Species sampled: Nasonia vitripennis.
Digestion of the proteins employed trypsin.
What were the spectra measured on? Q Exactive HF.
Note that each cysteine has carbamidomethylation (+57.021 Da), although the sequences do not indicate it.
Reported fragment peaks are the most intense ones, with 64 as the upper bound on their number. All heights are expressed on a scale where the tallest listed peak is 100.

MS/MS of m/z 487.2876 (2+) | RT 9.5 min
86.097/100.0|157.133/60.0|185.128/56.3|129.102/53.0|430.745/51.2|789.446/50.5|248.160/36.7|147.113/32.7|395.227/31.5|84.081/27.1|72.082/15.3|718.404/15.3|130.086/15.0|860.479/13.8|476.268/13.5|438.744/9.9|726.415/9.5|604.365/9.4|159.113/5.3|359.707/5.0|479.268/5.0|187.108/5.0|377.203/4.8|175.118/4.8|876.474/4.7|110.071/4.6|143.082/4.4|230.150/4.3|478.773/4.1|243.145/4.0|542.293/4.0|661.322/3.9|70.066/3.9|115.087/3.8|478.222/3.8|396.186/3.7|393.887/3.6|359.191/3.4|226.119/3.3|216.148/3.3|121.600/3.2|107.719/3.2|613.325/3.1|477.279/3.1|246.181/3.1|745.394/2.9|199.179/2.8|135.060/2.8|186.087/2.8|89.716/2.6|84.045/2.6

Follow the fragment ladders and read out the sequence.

Taking the precursor at m/z 487.2876 with its charge of 2+, we get a neutral mass of 972.561 Da.

y series read C-terminus first; origin at water plus a proton (19.018):
y1 147.113: +128.095 = K
y2 248.160: +101.047 = T
y3 377.203: +129.043 = E
y4 476.268: +99.065 = V
y5 604.365: +128.097 = K
y6 718.404: +114.039 = N
y7 789.446: +71.042 = A
y8 860.479: +71.033 = A
From the last y ion to the whole peptide (MH+): 113.09 = L/I

b series read N-terminus first; origin at a proton (1.007):
b2 185.128: +184.121 = a gap, perhaps A + L/I
b ion 726.415: +541.287 = a gap of unknown composition
From the final b ion to the whole peptide (MH+ minus water): 229.14 = a gap, perhaps K + T

Record: peptide LAANKVETK, matched; mass 972.560 Da, calculated. Telling L from I takes more than these masses.

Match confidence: confident, 99%
Peaks accounted for:
147.113,y1
248.160,y2
377.203,y3
476.268,y4
604.365,y5
718.404,y6
359.707,y6^2
789.446,y7
395.227,y7^2
860.479,y8
430.745,y8^2
185.128,b2
726.415,b7
129.102,y1-18
130.086,y1-17
230.150,y2-18
359.191,y3-18
157.133,a2
478.773,p-17^2
115.087,AA-28 internal
143.082,AA internal
186.087,AN internal
243.145,NK internal
72.082,imm V
84.045,imm E-18
84.081,imm K-17
86.097,imm L/I